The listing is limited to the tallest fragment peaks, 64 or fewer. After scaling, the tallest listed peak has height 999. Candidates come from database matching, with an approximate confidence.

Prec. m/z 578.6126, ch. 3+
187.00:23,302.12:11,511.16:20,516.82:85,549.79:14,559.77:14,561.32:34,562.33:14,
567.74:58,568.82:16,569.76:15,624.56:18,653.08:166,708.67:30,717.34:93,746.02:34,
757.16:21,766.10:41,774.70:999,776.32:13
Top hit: SVDQGED[+57.0215]VAAGKQSSAK
Match probability: 25%
Other possibilities: SVDQGE[+57.0215]DVAAGKQSSAK [5%]; something else [70%]
Measured neutral mass: 1732.816 Da
Identified fragments (best match): 776.32 y8, 653.08 y13^2, 717.34 y14^2 +Q, 774.70 y15^2 +D, 516.82 y15^3, 187.00 b2 +SV

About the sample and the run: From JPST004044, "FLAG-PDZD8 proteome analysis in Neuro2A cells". Organism(s): Mus musculus. Recorded for this sample: strain: Neuro2A; material: cells; extract: FLAG immunoprecipitate. Proteolytic enzyme: trypsin. The instrument in this experiment was LTQ Orbitrap. The fragment scans are low resolution (about ±0.5 m/z).